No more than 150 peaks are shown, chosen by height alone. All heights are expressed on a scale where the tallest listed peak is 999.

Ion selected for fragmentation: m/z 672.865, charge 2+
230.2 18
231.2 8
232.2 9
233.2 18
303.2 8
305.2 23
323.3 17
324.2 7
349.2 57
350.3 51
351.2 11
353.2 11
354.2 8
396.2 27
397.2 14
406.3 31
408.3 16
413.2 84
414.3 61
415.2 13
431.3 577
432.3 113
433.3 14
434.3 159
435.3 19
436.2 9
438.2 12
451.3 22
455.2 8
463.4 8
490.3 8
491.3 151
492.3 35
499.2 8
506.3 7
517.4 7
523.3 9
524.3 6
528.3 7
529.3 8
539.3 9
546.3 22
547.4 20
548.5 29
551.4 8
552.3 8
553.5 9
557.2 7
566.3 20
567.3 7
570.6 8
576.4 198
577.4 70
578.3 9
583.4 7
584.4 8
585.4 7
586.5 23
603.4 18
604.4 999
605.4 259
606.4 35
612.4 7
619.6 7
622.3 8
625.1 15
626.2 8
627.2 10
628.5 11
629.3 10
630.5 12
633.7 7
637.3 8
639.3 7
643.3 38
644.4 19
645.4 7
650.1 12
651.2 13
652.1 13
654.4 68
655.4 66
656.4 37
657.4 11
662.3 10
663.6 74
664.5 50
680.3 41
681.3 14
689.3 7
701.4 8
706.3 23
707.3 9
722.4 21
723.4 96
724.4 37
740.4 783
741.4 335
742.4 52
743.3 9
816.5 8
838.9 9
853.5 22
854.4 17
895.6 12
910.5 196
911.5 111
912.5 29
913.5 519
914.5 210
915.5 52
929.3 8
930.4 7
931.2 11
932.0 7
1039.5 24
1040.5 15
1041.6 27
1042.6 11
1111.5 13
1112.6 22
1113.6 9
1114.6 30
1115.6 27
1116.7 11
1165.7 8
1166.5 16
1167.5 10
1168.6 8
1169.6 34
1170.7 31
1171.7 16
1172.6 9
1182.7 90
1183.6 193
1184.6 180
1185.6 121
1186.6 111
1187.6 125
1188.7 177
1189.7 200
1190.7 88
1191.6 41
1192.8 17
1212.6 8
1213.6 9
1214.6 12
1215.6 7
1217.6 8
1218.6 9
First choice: (+304.21)-EGIPPDQQR picked at isotope +1
How sure: 0.90
Modifications: a TMTpro tag on the N-terminus
Formula: C51[13C]7H95N15[15N]2O19
Calculated mass: 1342.7166 Da
Intensity explained: 61%
Backbone bonds with an ion: 8 of 8
Neutral mass: 1343.715 Da (M+1 peak)
What each peak is:
406.3,a1
413.2,y3-H2O
431.3,y3
432.3,y3 13C
434.3,b1
435.3,b1 13C
491.3,b2
492.3,b2 13C
546.3,y4
576.4,a3
604.4,b3
605.4,b3 13C
643.3,y5
644.4,y5 13C
722.4,y6-H2O
723.4,y6-NH3
724.4,y6-NH3 13C
740.4,y6
741.4,y6 13C
853.5,y7
910.5,y8
911.5,y8 13C
913.5,b6
914.5,b6 13C
1041.6,b7
1042.6,b7 13C
1169.6,b8
1170.7,b8 13C

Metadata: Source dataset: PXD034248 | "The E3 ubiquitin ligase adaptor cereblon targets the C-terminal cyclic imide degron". Species: Homo sapiens. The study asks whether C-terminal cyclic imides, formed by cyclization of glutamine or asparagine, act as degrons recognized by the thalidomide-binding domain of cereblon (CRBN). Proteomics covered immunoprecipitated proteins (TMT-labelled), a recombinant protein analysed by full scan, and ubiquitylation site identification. The digesting enzyme was trypsin. Peptides were fragmented with CID. Fragment m/z values are accurate only to about 0.5.